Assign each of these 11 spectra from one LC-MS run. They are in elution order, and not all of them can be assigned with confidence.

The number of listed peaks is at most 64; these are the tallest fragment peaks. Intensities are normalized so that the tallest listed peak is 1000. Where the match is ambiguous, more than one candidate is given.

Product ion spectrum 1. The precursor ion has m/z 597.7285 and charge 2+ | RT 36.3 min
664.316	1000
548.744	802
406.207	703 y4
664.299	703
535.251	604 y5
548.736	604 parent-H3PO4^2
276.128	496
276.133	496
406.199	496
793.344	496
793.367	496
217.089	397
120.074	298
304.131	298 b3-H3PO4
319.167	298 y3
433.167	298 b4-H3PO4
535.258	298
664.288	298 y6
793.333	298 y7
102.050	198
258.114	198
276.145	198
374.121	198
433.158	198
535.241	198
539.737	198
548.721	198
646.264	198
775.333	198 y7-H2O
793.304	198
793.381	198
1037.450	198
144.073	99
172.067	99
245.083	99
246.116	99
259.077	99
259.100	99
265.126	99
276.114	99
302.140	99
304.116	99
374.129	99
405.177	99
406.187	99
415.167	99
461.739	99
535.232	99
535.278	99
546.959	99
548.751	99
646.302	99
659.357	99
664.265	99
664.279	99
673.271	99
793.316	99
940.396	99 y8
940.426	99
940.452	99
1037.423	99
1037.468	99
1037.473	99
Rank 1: SS(ph)FEEESGSR
Match probability: 0.50
Not ruled out: S(ph)SFEEESGSR (0.50)

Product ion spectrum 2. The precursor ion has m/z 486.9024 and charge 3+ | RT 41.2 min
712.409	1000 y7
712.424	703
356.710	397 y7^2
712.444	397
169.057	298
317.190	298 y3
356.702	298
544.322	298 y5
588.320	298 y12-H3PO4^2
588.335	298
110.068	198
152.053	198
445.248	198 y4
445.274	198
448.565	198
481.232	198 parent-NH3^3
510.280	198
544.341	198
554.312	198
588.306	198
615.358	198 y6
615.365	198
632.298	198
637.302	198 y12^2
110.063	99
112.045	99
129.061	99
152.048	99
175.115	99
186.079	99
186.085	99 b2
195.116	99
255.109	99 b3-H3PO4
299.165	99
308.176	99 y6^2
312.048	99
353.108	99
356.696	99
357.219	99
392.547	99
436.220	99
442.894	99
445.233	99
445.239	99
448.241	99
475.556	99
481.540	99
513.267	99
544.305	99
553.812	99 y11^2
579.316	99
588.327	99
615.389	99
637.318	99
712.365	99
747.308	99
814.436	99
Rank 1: GQS(ph)SGLHPAVQAAR
Match probability: 0.80
Not ruled out: GQSS(ph)GLHPAVQAAR (0.15)

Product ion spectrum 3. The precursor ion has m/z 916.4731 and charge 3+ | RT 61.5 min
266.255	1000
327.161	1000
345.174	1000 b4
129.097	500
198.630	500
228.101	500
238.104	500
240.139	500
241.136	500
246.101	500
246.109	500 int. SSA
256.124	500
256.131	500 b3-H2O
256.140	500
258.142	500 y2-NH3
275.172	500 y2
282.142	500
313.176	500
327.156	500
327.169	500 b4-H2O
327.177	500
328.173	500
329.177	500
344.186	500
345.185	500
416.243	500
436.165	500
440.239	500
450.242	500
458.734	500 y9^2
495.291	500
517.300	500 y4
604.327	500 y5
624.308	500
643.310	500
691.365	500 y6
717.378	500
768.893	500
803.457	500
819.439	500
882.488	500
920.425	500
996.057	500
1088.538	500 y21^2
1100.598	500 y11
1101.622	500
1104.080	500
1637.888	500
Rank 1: VSSAVAGSNLKPS(ph)PSGQALPGASSLEQK
Match probability: 0.60
Not ruled out: VSSAVAGSNLKPSPS(ph)GQALPGASSLEQK (0.15); VSSAVAGS(ph)NLKPSPSGQALPGASSLEQK (0.10); something else (0.15)

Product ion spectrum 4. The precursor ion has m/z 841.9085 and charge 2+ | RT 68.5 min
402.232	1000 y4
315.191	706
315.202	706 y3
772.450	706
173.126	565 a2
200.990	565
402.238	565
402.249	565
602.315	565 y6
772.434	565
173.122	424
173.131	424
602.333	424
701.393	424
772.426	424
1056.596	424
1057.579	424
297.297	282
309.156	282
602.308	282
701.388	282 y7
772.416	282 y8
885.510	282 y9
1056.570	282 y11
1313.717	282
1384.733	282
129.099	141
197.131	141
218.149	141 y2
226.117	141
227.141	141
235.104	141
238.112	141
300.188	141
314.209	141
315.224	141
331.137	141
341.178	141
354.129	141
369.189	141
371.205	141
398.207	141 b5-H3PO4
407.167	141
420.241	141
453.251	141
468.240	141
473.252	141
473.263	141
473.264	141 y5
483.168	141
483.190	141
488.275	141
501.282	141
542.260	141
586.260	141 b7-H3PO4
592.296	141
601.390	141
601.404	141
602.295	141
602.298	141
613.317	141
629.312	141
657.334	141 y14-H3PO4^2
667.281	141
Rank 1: SLAGS(ph)MGNLAVEASPAK
Match probability: 0.80
Not ruled out: S(ph)LAGSMGNLAVEASPAK (0.20)

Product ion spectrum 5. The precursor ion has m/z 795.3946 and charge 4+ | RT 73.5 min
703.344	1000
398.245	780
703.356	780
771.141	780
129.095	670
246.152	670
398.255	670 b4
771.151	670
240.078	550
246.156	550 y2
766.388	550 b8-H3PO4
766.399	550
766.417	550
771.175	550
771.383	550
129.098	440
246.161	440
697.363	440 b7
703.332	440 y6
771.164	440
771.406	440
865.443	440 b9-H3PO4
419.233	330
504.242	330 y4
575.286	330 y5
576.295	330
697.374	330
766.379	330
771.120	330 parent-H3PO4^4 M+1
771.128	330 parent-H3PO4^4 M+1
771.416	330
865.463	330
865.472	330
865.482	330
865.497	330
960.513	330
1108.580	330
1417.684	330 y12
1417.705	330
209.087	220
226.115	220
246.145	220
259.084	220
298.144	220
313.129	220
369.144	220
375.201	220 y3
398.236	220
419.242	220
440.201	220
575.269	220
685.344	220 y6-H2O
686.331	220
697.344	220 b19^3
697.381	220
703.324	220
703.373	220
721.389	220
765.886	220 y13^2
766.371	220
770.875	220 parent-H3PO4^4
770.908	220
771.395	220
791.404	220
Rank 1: AGIRPSDS(ph)VQDSLNKLAQEEEKQAEEAR
Match probability: 0.65
Not ruled out: AGIRPSDSVQDS(ph)LNKLAQEEEKQAEEAR (0.15); AGIRPS(ph)DSVQDSLNKLAQEEEKQAEEAR (0.05)

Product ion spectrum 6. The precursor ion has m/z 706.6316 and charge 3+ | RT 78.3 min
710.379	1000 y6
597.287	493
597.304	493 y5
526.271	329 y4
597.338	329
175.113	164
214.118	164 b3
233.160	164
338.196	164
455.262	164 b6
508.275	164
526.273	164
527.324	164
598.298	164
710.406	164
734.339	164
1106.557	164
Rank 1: GGVAGLS(ph)LDS(ph)M(ox)DELATYSR
Match probability: 0.90
Not ruled out: -
Mods: phosphorylation on S7, phosphorylation on S10 and oxidation on M11; Molecular formula: C81H134N22O38P2S; Mass error: +14.4 ppm; Order not fixed by the main ion series: G1-V3, A4-L6, S7-E13, T16-R19

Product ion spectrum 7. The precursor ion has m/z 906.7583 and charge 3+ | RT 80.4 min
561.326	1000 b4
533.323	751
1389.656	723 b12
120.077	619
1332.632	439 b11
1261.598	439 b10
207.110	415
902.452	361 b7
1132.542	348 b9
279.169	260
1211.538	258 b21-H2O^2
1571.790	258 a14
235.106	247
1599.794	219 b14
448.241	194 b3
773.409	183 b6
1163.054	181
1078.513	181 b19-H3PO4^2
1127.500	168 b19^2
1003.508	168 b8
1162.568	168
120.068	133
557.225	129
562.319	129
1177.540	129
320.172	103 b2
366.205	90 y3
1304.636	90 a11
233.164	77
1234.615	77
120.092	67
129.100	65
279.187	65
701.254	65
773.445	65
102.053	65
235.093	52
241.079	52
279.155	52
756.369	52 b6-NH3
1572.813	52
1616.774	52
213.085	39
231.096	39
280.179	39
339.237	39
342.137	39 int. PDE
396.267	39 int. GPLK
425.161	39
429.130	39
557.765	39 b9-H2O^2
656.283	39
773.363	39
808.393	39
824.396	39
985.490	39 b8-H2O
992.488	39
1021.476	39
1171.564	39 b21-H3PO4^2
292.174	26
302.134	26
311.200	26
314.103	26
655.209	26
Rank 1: RYQLPDETEEAGPLKS(ph)EDDVSFL
Match probability: 0.90
Not ruled out: -
Mods: phosphorylation on S16; Molecular formula: C115H177N28O46P; Mass error: +15.5 ppm; Order not fixed by the main ion series: R1-Y2, P5-D6, P13-L14, K15-D19, S21-L23

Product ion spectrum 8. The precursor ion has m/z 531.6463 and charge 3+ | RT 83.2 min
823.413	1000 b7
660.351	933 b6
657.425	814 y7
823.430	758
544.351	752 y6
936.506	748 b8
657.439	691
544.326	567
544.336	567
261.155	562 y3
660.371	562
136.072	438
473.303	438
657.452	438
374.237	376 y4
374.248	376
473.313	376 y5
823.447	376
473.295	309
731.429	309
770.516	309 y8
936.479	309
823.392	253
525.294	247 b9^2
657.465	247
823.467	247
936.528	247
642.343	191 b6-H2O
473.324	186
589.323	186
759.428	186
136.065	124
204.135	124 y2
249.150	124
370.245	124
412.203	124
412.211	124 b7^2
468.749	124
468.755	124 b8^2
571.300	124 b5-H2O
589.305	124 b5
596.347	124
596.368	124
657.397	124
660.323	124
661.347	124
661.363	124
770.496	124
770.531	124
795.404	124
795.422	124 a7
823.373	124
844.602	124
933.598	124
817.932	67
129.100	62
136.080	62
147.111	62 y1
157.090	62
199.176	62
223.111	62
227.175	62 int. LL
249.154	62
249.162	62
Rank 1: M(ox)RVVSAYLLAVLGGK
Match probability: 0.99
Not ruled out: -
Mods: oxidation on M1; Molecular formula: C72H125N19O19S; Mass error: +3.2 ppm; Order not fixed by the main ion series: M1-S5

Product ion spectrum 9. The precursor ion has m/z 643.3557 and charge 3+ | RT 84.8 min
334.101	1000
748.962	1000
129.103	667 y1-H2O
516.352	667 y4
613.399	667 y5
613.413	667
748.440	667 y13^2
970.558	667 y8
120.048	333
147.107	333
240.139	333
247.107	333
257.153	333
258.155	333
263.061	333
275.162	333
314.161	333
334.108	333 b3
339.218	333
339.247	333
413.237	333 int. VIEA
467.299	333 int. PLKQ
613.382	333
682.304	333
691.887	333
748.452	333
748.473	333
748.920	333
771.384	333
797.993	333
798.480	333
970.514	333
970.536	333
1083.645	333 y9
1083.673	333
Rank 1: ADM(ox)VIEAVIEDIPLKQK
Match probability: 0.90
Not ruled out: -
Mods: oxidation on M3; Molecular formula: C85H146N20O28S; Mass error: +6.0 ppm; Order not fixed by the main ion series: A1-M3, I5-V8, E10-I12, L14-K17

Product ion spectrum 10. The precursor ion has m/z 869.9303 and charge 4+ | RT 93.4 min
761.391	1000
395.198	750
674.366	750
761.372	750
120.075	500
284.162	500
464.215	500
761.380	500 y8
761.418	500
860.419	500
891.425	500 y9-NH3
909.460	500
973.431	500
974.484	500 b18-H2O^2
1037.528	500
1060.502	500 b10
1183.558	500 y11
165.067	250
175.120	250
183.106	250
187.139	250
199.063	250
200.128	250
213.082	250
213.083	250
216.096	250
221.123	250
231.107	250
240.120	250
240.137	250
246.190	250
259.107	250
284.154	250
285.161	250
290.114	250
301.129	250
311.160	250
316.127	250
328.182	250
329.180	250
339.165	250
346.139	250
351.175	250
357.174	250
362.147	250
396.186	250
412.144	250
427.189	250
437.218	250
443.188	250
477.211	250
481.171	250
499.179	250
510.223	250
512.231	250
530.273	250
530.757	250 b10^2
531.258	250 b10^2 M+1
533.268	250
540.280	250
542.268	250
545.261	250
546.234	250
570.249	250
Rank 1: KADM(ox)VSPDLSLTNLESTFTNLM(ox)QFSGGENAVK
Match probability: 0.60
Not ruled out: something else (0.40)

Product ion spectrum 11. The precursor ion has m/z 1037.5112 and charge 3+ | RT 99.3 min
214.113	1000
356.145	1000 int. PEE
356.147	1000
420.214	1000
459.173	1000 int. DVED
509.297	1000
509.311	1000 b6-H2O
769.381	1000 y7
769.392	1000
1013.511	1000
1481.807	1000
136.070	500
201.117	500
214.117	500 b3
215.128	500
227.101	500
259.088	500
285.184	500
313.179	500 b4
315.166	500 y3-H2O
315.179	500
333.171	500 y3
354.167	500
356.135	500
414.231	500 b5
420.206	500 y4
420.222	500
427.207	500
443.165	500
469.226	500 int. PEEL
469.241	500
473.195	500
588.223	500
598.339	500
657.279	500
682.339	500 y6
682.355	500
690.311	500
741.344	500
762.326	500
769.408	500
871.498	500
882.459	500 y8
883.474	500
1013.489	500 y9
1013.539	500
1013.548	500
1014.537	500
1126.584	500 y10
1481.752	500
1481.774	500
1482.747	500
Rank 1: AAAVTLDVEDLEEDASPEELMLSYVSGEK
Match probability: 0.90
Not ruled out: -
Mods: none; Molecular formula: C133H212N30O53S; Mass error: +18.7 ppm; Order not fixed by the main ion series: L6-E19, Y24-V25, G27-K29

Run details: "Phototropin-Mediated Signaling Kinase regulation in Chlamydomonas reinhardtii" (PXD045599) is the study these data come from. In terms of species, the sample is from Chlamydomonas reinhardtii. Digestion of the proteins employed trypsin. Note that the instrument was TripleTOF 5600.